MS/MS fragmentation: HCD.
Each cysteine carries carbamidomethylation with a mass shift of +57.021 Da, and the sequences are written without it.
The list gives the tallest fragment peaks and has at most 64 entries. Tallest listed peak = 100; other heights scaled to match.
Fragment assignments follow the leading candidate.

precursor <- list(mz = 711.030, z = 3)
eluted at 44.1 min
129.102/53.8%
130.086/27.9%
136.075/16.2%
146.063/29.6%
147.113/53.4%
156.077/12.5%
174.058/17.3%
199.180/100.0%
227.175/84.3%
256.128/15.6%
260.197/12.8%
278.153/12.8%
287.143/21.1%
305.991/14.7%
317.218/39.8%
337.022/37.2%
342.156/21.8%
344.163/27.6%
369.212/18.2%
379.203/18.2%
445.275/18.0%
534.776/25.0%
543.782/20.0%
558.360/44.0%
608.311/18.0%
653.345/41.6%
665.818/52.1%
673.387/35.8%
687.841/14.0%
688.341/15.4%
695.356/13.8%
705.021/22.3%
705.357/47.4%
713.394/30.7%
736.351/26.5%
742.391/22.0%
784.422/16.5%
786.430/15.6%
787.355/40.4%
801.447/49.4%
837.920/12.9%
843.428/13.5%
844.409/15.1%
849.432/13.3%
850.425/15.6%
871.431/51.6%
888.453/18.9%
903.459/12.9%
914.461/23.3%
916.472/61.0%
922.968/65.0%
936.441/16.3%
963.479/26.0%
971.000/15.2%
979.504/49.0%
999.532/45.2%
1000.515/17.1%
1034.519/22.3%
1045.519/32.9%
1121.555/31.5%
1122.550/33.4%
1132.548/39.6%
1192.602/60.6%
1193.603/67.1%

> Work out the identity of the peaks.
- 147.113: y1 +K
- 260.197: y2 +L
- 317.218: y3 +G
- 445.275: y4 +Q
- 558.360: y5 +L
- 673.387: y6 +D
- 801.447: y7 +Q
- 916.472: y8 +D
- 1045.519: y9 +E
- 1132.548: y10 +S
- 837.920: y14++
- 922.968: y16++ +GL
- 979.504: y17++ +L
- 653.345: y17+++
- 174.058: b1 +[+42.0106]-M
- 287.143: b2 +L
- 344.163: b3 +G
- 742.391: b6 +LRE
- 871.431: b7 +E
- 999.532: b8 +K
- 543.782: b9++ +S
- 608.311: b10++ +E
- 665.818: b11++ +D
- 787.355: b13++ +QD
- 936.441: b16++ +LQG
- 129.102: y1-H2O
- 130.086: y1-NH3
- 784.422: y7-NH3
- 914.461: y16-NH3++
- 971.000: y17-NH3++
- 534.776: b9-H2O++
- 146.063: a1
- 705.021: prec-H2O+++
- 705.357: prec-NH3+++

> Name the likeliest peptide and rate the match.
{"[+42.0106]-MLGLREEKSEDQDLQGLK": "99%"}